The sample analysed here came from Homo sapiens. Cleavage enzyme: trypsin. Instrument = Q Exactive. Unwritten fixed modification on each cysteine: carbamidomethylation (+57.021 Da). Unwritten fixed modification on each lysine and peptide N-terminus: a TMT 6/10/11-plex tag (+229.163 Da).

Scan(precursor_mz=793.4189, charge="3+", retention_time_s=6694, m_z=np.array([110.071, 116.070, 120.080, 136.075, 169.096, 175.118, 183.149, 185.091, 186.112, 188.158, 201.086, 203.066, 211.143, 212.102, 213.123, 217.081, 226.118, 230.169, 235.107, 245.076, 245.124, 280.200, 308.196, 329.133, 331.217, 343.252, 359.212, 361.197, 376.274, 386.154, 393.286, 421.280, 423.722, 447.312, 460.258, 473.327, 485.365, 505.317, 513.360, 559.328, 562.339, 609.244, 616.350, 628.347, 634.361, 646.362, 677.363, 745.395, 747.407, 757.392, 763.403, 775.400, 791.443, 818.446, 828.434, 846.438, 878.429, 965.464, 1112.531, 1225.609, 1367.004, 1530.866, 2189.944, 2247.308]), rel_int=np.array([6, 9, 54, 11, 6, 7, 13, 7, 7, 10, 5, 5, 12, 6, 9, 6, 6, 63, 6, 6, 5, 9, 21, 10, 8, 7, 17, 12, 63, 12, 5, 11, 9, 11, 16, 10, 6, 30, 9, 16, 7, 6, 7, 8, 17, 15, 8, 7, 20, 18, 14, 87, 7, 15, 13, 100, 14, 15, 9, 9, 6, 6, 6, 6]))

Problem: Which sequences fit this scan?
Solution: ETVSEAPPLLFSDEEEK (confidence 99%)

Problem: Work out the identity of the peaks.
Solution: y(1) = 376.274 | y(2) = 505.317 | y(3) = 634.361 | y(4) = 763.403 | y(5) = 878.429 | y(6) = 965.464 | y(7) = 1112.531 | y(8) = 1225.609 | b(1) = 359.212 | b(2) = 460.258 | b(3) = 559.328 | b(4) = 646.362 | b(5) = 775.400 | b(6) = 846.438 | y(3)-H2O = 616.350 | y(4)-H2O = 745.395 | b(4)-H2O = 628.347 | b(5)-H2O = 757.392 | b(6)-H2O = 828.434 | a(1) = 331.217 | a(5) = 747.407 | a(6) = 818.446 | internal AP = 169.096 | internal PL-CO = 183.149 | internal EA = 201.086 | internal SD = 203.066 | internal PL = 211.143 | internal SE = 217.081 | internal FS = 235.107 | internal DE = 245.076 | internal PPL = 308.196 | internal PPLL = 421.280 | imm(F) = 120.080 | whole tag = 230.169

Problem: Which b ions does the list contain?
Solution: b1, b2, b3, b4, b5 and b6.

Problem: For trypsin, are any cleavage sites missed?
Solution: It has none.

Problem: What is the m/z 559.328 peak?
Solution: The peak at m/z 559.328 is assigned to b(3), which represents the first 3 residues (ETV), charge 1+.